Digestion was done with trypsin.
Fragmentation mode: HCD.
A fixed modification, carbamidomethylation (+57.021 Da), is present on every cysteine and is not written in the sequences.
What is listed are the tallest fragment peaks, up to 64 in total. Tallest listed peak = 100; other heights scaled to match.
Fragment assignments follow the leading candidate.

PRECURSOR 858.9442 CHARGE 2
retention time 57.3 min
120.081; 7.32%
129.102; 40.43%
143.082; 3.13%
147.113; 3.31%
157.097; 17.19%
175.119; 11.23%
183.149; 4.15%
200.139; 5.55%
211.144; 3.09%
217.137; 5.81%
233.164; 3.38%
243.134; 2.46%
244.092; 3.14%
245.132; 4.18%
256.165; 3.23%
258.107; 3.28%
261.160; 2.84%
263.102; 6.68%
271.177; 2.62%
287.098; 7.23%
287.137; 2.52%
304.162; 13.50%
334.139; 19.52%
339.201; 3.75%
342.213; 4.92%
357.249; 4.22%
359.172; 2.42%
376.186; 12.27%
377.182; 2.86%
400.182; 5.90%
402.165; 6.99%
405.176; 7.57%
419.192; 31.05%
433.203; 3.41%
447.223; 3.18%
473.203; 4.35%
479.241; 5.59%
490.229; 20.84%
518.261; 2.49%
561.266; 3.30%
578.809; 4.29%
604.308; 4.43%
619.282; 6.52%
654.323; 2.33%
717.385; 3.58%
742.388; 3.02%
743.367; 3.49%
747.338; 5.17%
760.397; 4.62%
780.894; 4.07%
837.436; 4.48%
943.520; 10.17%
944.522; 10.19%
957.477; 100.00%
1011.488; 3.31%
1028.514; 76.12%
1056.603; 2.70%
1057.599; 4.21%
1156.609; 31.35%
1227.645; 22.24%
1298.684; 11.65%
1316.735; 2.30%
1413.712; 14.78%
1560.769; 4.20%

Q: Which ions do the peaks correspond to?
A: immonium F = 120.081, a1 = 129.102, int AA = 143.082, b1 = 157.097, y1 = 175.119, int PI-CO = 183.149, int AK = 200.139, int PI = 211.144, int DAA = 258.107, int FD = 263.102, int AAK = 271.177, y2-NH3 = 287.137, b2 = 304.162, int FDA = 334.139, int PIQ = 339.201, int AAKA = 342.213, int FDAA = 405.176, b3 = 419.192, y3 = 433.203, y7 2+ = 479.241, b4 = 490.229, b5 = 561.266, y9 2+ = 578.809, y4 = 619.282, int PIQWE = 654.323, b7-H2O = 742.388, b7-NH3 = 743.367, y5 = 747.338, b7 = 760.397, y13 2+ = 780.894, y7 = 957.477, y8-NH3 = 1011.488, y8 = 1028.514, y9 = 1156.609, y10 = 1227.645, y11 = 1298.684, b12 = 1413.712, y13 = 1560.769

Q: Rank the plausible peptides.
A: (carb)-IFDAAKAPIQWEER
Reliability: 99%
Other possibilities: n/a

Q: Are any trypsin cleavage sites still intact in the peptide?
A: 1, C-terminal to K6.

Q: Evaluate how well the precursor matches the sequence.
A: The mass error is +6.2 ppm, as the calculated m/z is 858.9388.

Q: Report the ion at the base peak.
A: The peak at m/z 957.477 is the ion y7, which here means the last 7 residues (PIQWEER), charge 1+.